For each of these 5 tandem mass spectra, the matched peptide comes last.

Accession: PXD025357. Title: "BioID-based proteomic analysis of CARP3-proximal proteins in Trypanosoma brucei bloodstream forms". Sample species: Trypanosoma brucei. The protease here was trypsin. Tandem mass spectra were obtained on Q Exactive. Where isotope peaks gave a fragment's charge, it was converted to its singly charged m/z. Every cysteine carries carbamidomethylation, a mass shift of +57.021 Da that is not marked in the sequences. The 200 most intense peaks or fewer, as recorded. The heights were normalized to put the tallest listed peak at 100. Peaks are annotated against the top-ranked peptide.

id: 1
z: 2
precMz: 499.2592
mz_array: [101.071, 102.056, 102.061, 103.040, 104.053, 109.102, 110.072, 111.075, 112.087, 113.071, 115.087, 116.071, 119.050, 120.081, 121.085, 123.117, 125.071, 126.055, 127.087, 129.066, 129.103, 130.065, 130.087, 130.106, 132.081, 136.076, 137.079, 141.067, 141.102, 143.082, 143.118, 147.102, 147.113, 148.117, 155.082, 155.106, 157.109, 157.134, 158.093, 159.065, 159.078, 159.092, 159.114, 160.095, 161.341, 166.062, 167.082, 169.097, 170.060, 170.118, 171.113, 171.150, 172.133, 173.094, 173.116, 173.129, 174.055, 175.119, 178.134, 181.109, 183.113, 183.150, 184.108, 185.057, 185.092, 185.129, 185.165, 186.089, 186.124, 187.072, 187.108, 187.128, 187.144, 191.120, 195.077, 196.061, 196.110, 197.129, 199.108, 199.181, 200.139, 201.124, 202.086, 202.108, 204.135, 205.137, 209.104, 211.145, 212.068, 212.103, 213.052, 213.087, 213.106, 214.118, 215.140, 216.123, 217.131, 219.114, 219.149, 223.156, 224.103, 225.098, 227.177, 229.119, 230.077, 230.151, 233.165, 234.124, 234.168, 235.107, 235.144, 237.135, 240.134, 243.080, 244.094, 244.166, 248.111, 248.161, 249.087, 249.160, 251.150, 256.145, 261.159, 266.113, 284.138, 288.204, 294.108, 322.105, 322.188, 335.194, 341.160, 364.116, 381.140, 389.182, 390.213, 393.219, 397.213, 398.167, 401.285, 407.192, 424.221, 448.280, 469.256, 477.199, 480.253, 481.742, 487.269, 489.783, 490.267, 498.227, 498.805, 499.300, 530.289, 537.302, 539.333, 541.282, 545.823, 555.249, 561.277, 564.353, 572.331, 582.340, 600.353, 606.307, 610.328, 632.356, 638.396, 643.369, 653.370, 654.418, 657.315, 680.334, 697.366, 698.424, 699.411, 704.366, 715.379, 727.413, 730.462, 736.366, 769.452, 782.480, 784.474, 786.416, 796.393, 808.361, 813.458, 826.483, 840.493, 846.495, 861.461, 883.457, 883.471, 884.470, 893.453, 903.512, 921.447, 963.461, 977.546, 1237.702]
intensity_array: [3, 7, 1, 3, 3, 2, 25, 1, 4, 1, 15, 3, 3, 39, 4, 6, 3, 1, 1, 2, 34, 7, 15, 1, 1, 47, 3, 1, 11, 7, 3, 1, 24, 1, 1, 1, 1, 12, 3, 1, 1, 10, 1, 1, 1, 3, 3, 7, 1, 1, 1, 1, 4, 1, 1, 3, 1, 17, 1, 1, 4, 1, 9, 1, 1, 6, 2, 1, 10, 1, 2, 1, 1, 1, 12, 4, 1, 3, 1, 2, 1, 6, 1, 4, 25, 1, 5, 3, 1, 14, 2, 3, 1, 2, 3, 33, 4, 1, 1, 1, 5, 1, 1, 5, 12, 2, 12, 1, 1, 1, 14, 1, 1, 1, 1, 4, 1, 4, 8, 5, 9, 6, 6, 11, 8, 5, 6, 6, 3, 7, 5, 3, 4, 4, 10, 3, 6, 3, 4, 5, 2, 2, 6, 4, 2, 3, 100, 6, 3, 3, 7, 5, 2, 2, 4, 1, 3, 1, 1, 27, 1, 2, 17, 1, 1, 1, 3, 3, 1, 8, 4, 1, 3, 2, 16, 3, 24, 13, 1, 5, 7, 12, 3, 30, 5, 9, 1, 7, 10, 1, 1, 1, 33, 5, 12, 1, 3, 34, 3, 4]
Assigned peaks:
y1 +K	147.113
y2 +G	204.135
y3 +W	390.213
y4 +P	487.269
y5 +L	600.353
y6 +D	715.379
y7 +A	786.416
y8 +P	883.471
b2 +NP	212.103
b4 +AD	398.167
y1-H2O	129.103
y1-NH3	130.087
y2-H2O	186.124
y2-NH3	187.108
y4-H2O	469.256
y6-H2O	697.366
b2-NH3	195.077
b3-NH3	266.113
b4-NH3	381.140
a2	184.108
int(PWG)	341.160
imm W	159.092
y1-H2O isotope	130.106
y1 isotope	148.117
imm W isotope	160.095
y2-H2O isotope	187.128
y2 isotope	205.137
b2 isotope	213.106
y8 isotope	884.470
Peptide candidates:
1. NPADLPWGK, confident
Molecular formula: C46H68N12O13; Calculated mass: 996.5029 Da; Share of listed intensity explained: 34%; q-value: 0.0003; Residues the ladder does not order: none

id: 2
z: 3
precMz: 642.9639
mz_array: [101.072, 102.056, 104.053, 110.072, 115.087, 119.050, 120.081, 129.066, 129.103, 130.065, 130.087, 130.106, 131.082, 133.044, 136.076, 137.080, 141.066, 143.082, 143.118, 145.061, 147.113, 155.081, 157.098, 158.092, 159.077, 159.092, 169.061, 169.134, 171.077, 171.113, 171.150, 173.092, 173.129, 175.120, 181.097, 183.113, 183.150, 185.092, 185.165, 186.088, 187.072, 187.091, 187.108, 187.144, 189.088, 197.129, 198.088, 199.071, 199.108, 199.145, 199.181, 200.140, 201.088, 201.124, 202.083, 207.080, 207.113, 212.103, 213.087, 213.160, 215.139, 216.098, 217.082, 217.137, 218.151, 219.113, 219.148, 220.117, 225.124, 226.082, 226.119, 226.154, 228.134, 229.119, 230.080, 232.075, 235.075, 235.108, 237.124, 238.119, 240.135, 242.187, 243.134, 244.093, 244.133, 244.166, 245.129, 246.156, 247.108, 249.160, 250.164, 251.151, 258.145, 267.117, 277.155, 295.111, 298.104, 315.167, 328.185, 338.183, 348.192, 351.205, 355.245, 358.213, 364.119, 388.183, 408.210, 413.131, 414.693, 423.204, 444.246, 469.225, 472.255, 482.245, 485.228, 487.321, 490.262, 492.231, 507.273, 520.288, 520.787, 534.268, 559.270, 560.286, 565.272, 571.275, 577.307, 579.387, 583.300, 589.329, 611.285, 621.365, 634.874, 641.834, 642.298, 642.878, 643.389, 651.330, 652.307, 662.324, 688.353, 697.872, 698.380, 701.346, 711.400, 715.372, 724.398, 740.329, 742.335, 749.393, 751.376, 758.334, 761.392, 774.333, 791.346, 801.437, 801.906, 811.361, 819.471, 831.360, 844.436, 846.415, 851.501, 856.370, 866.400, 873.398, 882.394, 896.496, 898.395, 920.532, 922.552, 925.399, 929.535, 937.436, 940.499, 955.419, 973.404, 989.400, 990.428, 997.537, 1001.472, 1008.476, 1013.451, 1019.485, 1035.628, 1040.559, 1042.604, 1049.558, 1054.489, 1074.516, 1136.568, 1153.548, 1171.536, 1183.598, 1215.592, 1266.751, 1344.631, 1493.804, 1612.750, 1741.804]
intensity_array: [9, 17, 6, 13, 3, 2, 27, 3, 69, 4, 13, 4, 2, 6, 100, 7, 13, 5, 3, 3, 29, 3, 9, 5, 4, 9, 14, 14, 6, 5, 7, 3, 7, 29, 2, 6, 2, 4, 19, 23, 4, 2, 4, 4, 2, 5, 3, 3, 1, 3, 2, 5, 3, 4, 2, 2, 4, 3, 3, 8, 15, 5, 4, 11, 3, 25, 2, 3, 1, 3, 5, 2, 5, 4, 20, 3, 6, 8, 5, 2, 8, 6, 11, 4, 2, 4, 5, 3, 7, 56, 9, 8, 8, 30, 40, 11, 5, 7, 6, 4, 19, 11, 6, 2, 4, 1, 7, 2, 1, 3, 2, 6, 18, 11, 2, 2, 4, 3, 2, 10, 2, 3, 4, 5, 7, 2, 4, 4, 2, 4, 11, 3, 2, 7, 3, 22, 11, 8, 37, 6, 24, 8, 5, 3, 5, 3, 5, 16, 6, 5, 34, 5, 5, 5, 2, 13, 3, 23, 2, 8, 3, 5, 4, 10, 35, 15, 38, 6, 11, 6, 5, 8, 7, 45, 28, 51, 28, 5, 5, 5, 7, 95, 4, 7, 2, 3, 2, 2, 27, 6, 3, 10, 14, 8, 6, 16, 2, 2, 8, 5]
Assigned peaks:
y1 +K	147.113
y3 +GF	351.205
y4 +M	482.245
y5 +E	611.285
y6 +E	740.329
y7 +A	811.361
y8 +S	898.395
y9 +G	955.419
y10 +V	1054.489
y11 +V	1153.548
y15	1612.750
y16 +E	1741.804
b2 +AN	186.088
b7	774.333
b8 +V	873.398
y1-H2O	129.103
y1-NH3	130.087
y2-NH3	277.155
b2-NH3	169.061
b3-NH3	298.104
b4-NH3	413.131
b8-NH3	856.370
a2	158.092
int(GSA-H2O)	198.088
int(GSA)	216.098
int(VGSA)	315.167
int(SEKV)	444.246
imm E	102.056
imm M	104.053
imm F	120.081
y1-H2O isotope	130.106
b2 isotope	187.091
Peptide candidates:
1. ANEDSEKVVGSAEEMGFK, confident
Molecular formula: C80H127N21O32S; Calculated mass: 1925.8677 Da; Share of listed intensity explained: 25%; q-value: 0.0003; Protein's organism: Trypanosoma brucei; Residues the ladder does not order: A1-N2, D4-K7, G16-F17

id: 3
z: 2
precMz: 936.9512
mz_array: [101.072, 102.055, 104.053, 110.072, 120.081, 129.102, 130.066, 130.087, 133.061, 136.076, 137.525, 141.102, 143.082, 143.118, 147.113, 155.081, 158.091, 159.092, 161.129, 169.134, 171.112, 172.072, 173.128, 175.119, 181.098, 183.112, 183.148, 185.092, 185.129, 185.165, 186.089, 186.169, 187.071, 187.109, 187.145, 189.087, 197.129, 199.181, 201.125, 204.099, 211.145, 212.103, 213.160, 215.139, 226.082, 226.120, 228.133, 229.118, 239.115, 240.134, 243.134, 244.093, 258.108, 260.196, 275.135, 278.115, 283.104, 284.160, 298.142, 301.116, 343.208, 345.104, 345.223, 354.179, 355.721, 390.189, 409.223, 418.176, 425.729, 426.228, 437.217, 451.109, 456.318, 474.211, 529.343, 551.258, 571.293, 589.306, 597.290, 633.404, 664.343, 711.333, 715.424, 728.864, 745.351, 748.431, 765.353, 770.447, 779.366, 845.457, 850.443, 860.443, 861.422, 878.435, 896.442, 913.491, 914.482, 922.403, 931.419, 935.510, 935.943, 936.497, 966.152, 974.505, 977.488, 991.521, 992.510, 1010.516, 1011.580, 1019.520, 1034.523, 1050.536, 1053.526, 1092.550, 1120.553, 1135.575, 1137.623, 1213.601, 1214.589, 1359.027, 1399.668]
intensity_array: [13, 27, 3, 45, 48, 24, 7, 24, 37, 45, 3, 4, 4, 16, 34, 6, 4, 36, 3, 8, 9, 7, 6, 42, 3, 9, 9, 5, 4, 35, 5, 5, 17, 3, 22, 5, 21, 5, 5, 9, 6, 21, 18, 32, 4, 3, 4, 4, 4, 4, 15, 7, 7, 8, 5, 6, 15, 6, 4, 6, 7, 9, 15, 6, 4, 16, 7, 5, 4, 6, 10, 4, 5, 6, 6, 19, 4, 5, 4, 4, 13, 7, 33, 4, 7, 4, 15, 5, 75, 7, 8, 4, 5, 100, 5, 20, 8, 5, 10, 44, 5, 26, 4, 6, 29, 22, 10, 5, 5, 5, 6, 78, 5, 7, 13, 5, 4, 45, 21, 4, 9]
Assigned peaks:
y1 +R	175.119
y3 +GL	345.223
y5 +AL	529.343
y6 +W	715.424
y9 +DGY	1050.536
y10 +Y	1213.601
y11 +W	1399.668
b2 +LT	215.139
b5 +SGD	474.211
y1-NH3	158.091
b2-H2O	197.129
b3-H2O	284.160
a2	187.145
imm Y	136.076
imm W	159.092
Peptide candidates:
1. LTSGDWYDGYWALGLR, confident
Molecular formula: C88H121N21O25; Calculated mass: 1871.8842 Da; Share of listed intensity explained: 25%; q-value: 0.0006; Protein's organism: Trypanosoma brucei; Residues the ladder does not order: L1-T2, S3-D5, D8-Y10, A12-L13, G14-L15

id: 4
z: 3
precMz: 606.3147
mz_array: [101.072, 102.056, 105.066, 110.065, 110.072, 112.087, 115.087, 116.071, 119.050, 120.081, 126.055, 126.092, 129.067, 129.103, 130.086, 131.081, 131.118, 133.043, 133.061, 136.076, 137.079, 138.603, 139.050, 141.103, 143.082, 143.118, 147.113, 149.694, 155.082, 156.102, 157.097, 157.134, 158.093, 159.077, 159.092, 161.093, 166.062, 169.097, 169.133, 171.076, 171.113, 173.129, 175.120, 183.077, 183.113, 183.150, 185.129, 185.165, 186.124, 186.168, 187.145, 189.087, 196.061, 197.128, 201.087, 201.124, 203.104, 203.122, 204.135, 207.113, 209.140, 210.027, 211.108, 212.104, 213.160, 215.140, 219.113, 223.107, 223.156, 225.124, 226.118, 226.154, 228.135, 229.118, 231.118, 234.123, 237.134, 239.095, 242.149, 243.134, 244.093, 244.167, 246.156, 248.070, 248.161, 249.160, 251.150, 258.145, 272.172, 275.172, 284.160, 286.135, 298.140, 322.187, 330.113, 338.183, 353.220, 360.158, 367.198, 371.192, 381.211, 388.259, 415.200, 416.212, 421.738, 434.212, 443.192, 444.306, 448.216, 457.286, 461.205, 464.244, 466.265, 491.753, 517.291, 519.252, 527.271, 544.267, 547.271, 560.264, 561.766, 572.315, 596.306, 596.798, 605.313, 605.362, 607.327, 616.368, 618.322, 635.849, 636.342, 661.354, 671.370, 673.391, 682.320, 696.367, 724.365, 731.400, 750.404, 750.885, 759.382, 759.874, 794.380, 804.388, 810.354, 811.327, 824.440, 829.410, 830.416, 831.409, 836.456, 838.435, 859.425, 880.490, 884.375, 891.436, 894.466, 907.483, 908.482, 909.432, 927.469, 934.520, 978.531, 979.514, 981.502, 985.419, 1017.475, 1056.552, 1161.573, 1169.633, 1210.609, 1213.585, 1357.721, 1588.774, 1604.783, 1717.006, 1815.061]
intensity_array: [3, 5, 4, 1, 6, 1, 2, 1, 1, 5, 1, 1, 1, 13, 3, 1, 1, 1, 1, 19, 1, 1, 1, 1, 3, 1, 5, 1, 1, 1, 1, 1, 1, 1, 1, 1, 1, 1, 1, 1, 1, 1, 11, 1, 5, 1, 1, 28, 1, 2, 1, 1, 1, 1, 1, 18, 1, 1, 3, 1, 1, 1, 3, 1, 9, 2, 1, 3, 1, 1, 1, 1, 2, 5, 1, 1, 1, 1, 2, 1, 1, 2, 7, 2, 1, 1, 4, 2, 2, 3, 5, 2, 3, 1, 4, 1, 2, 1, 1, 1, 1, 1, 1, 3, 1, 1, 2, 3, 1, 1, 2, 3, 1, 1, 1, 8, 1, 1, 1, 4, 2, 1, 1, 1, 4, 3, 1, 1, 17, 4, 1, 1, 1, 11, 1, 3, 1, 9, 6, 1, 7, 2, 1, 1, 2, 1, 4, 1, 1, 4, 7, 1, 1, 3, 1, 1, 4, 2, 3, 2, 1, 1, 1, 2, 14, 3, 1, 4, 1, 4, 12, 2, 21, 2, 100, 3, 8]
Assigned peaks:
y1 +R	175.120
y3 +LR	444.306
y9	1056.552
y10 +I	1169.633
y11 2+ +T	635.849
y12 +S	1357.721
y13 2+ +C	759.382
y14 +S	1604.783
y15 2+ +I	859.425
b2 +VI	213.160
y1-NH3	158.093
y7-NH3	824.440
y14-NH3 2+	794.380
b8-H2O	830.416
a2	185.165
imm Q	101.072
imm R-NH3	112.087
imm C(cam)	133.043
a2 isotope	186.168
Peptide candidates:
1. VISCSTISQPANDLRR, confident
Molecular formula: C74H129N25O26S; Calculated mass: 1815.9261 Da; Share of listed intensity explained: 35%; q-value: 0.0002; Protein's organism: Trypanosoma brucei; Residues the ladder does not order: S8-D13, L14-R15

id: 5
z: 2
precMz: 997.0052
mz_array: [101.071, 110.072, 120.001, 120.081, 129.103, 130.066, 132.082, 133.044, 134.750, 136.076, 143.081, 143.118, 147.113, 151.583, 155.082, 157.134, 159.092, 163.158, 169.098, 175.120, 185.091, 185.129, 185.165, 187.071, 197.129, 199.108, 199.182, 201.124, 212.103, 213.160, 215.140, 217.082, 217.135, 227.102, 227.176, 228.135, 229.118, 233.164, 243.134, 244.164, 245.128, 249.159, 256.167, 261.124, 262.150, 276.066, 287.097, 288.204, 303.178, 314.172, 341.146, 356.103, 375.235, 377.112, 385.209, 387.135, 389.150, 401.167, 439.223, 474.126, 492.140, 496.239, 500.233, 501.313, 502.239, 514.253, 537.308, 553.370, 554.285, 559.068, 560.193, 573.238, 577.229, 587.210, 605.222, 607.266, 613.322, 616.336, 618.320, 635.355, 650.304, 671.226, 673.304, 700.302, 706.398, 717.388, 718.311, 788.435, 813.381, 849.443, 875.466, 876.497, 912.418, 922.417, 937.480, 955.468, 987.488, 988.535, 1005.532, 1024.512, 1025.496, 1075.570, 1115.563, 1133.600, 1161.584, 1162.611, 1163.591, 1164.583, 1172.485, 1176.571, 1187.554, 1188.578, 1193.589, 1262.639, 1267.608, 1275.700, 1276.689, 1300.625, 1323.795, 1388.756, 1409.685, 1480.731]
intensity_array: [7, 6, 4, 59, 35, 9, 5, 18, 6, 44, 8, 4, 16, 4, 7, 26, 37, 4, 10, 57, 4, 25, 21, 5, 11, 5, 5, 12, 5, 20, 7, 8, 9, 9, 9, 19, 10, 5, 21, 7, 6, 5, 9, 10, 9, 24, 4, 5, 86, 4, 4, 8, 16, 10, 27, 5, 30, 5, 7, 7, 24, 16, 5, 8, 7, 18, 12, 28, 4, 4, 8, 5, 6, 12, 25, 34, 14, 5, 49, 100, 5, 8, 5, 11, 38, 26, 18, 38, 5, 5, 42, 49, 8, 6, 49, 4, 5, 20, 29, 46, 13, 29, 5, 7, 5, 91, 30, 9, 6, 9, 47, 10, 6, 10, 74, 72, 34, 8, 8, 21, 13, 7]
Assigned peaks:
y1 +R	175.120
y2 +Q	303.178
y5 +SID	618.320
y7 +GI	788.435
y8 +S	875.466
y9 +L	988.535
y10 +S	1075.570
y11 +S	1162.611
y12 +L	1275.700
y13 +I	1388.756
b2 +SE	217.082
b3 +C	377.112
b4 +D	492.140
b5 +L	605.222
b6 +I	718.311
y4-NH3	514.253
b4-H2O	474.126
b5-H2O	587.210
b6-H2O	700.302
b7-H2O	813.381
b11-H2O	1187.554
a5	577.229
int(CDL)	389.150
imm Q	101.071
imm C(cam)	133.044
Peptide candidates:
1. SECDLILSSLSGISIDQR, fairly confident
Molecular formula: C82H141N23O32S; Calculated mass: 1991.9834 Da; Share of listed intensity explained: 34%; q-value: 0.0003; Protein's organism: Trypanosoma brucei; Residues the ladder does not order: S1-E2, G12-I13, S14-D16